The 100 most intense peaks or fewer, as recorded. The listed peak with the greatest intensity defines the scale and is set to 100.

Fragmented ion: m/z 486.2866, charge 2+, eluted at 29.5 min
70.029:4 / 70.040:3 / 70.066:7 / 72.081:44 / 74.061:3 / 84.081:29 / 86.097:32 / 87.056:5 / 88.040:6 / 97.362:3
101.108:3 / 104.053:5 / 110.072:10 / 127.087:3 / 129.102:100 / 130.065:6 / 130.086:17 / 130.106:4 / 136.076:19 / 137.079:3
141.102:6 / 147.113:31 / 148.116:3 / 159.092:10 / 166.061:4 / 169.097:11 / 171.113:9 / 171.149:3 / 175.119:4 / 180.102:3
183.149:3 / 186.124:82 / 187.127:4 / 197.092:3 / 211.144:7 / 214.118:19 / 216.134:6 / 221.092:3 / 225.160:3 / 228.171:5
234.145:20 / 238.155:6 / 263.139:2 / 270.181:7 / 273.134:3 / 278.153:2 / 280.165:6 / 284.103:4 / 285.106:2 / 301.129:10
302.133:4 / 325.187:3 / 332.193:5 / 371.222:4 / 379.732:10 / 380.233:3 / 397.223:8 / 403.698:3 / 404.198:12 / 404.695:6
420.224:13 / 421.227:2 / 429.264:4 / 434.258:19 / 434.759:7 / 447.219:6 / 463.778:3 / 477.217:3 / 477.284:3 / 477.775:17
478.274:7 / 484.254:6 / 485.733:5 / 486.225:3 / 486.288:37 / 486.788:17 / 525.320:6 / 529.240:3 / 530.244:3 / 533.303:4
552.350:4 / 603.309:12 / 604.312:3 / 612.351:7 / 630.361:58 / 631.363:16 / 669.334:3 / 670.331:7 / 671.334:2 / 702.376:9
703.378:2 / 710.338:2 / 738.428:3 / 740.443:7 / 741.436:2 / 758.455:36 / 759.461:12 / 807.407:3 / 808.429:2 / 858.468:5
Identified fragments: y1 (147.113), y2 (234.145), y3 (420.224), y4 (533.303), y5 (630.361), y6 (758.455), y6(2+) (379.732), y7(2+) (429.264), b2 (214.118), b5 (552.350), b6 (738.428), y1-H2O (129.102), y1-NH3 (130.086), y2-H2O (216.134), y5-H2O (612.351), y6-H2O (740.443), y6-NH3 (741.436), y6-NH3(2+) (371.222), b2-NH3 (197.092), b3-NH3 (325.187), b7-NH3 (808.429), a1 (87.056), a2 (186.124), precursor-H2O(2+) (477.284), precursor-NH3(2+) (477.775), precursor(2+) (486.288), PL-CO internal (183.149), PL internal (211.144), VK internal (228.171), PLW internal (397.223), PLWS internal (484.254), KPLW internal (525.320), immonium P (70.066), immonium V (72.081), immonium K-NH3 (84.081), immonium L/I (86.097), immonium K (101.108), immonium W (159.092), y1-H2O iso1 (130.106), y1 iso1 (148.116), a2 iso1 (187.127), y6(2+) iso1 (380.233), y3 iso1 (421.227), precursor-NH3(2+) iso1 (478.274), precursor(2+) iso1 (486.788), y5 iso1 (631.363), y6 iso1 (759.461)
Plausible peptides:
* NVKPLWSK: 70%
* NVKPIWSK: 30%
Leucine and isoleucine cannot be told apart here.

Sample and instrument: Species of origin: Paracoccus denitrificans SD1. Proteins were digested with trypsin. Tandem mass spectra were obtained on Orbitrap Exploris 480 by means of HCD fragmentation.